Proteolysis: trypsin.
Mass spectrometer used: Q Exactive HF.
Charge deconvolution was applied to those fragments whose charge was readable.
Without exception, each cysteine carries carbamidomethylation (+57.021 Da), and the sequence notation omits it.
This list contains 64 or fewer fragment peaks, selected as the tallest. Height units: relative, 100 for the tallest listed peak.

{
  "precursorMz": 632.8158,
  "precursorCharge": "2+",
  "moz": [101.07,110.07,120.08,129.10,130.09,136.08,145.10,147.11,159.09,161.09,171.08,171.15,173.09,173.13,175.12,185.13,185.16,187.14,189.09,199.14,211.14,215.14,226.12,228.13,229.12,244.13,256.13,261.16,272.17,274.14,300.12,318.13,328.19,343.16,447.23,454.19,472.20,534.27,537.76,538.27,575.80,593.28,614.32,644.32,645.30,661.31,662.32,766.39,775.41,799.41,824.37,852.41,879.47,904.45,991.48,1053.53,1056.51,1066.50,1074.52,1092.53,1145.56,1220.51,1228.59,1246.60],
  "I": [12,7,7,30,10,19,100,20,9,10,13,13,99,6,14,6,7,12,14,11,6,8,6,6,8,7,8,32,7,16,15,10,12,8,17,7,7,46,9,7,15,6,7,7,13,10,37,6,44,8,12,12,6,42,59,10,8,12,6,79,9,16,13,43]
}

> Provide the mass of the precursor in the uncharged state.
A neutral mass of 1263.617 Da follows from (m/z − 1.00728) × 2.

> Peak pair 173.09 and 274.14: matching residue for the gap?
The observed gap, 101.05, agrees with the residue mass of threonine (T), 101.05.

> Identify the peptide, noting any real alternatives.
TATSELQSWNK
Est. probability: 99%
Also possible: none in contention

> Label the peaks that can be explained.
ion	m/z
Q immonium	101.07
y1-H2O	129.10
y1-NH3	130.09
a2	145.10
y1	147.11
W immonium	159.09
int(TS-CO)	161.09
int(TS-H2O)	171.08
b2	173.09
int(TS)	189.09
y2-NH3	244.13
b3-H2O	256.13
y2	261.16
b3	274.14
int(TSE-H2O)	300.12
int(TSE)	318.13
b4-H2O	343.16
y3	447.23
b5-H2O	472.20
y4	534.27
y9-H2O++	537.76
y5-H2O	644.32
y5-NH3	645.30
y5	662.32
y6	775.41
y7	904.45
y8	991.48
y9-H2O	1074.52
y9	1092.53
y10-H2O	1145.56